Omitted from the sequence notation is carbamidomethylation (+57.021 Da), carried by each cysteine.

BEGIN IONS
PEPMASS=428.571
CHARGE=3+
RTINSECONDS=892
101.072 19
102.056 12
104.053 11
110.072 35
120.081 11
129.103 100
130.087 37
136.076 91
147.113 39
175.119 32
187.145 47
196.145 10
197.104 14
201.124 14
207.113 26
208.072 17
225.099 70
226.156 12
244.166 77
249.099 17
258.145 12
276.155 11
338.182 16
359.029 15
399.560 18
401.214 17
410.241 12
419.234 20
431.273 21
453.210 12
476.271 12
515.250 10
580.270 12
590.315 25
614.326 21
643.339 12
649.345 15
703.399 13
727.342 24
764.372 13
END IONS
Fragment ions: y1-H2O (129.103), b2 (225.099), y1 (147.113), y1-NH3 (130.087), H immonium (110.072), y5 (590.315), y10+++ (399.560), b3 (338.182), a2 (197.104), y6 (703.399), y2-H2O (258.145), y4 (476.271), b4 (453.210), E immonium (102.056), y2 (276.155)
Candidates:
* SHLDKINSLEK | almost certain, 99%
Intensity explained: 42%; Bonds covered: 9 of 10

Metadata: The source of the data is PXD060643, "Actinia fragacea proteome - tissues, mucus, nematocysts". Source organism: Actinia fragacea. Recorded for this sample: extract: SDT buffer protein extract, trypsin digest. The protease used was trypsin. Instrument and fragmentation method: Q Exactive HF, HCD.